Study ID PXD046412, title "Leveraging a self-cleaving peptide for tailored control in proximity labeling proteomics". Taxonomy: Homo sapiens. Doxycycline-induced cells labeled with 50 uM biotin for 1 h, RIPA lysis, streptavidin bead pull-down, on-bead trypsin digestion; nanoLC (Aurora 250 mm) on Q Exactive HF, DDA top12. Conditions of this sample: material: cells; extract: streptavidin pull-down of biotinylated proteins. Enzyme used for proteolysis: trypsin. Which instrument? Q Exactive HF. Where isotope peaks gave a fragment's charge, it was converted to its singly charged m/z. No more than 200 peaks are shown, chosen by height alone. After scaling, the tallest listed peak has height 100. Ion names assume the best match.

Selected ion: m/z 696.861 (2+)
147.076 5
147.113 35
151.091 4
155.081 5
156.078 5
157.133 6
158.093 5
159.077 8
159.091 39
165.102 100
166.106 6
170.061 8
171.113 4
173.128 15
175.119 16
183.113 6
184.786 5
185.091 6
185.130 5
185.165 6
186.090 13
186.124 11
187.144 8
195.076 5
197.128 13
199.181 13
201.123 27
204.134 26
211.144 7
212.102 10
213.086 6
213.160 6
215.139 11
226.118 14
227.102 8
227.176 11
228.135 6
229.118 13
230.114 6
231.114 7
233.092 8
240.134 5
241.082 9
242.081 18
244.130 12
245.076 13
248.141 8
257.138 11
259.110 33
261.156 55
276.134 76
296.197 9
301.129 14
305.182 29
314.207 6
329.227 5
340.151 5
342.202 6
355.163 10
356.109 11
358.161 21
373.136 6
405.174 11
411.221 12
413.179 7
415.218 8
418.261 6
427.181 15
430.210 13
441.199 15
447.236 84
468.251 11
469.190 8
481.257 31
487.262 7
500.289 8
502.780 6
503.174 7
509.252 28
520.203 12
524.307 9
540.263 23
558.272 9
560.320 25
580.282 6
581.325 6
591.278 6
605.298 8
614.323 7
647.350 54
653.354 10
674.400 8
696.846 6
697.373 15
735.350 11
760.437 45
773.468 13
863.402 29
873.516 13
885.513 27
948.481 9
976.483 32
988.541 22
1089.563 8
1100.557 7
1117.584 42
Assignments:
y1 +K 147.113
y2 +N 261.156
y3 +W 447.236
y4 +I 560.320
y5 +S 647.350
y6 +I 760.437
y7 +I 873.516
y8 +D 988.541
y9 +E 1117.584
b2 +FQ 276.134
b3 +E 405.174
b4 +D 520.203
y2-NH3 244.130
y3-NH3 430.210
y9-NH3 1100.557
y10-H2O^2 614.323
b2-NH3 259.110
b4-NH3 503.174
a2 248.141
internal IIS-H2O 296.197
internal IIS 314.207
internal EDI-H2O 340.151
internal DII 342.202
internal EDI 358.161
internal QED 373.136
internal ISIW 500.289
imm W 159.091
Best hit: FQEDIISIWNK
How sure: 99%
Mods: none
Elemental formula: C65H97N15O19
Monoisotopic mass: 1391.7085 Da
Intensity explained: 41%
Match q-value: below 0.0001
Source protein: Eukaryotic translation initiation factor 4E type 2 (EIF4E2, O60573)
Stretches of unproven order: F1-Q2